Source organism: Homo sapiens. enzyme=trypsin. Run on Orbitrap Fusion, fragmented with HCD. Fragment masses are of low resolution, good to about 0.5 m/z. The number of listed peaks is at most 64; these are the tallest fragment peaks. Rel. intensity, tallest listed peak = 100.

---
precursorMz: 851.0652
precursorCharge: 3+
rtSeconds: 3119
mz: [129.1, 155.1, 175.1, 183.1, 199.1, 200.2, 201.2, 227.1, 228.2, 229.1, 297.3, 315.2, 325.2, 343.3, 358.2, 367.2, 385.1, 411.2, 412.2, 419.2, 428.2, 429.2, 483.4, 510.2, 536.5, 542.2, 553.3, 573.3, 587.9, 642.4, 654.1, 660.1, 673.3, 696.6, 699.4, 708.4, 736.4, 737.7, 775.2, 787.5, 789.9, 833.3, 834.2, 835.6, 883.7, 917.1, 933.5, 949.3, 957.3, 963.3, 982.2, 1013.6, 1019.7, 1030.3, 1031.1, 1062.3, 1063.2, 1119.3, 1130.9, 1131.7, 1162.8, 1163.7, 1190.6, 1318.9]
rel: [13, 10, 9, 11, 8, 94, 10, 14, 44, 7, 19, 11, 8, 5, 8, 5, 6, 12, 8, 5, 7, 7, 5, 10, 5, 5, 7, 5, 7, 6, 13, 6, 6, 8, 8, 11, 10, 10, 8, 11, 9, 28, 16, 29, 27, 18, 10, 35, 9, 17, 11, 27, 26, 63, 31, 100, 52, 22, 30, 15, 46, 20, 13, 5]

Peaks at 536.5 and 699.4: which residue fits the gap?
The match is tyrosine (Y): gap 162.9, residue mass 163.1.

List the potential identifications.
- NLSNPEMTSGSDKINYTYM(ox)LTR	high

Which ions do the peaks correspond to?
y1 at 175.1; a2 at 200.2; b2 at 228.2; b3-H2O at 297.3; b3 at 315.2; b4-H2O at 411.2; y4 at 536.5; y10^2 at 660.1; y5 at 699.4; y18^3 or y11-H2O^2 at 708.4; b14^2 at 737.7; y14^2 at 833.3; y15^2 at 883.7; y16^2 at 949.3; b9-NH3 at 957.3; y7 at 963.3; y17^2 at 1013.6; y18^2 at 1062.3; y19^2 at 1119.3; y20^2 at 1162.8; y9 at 1190.6; y10 at 1318.9

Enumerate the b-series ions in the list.
b2, b3 and b14.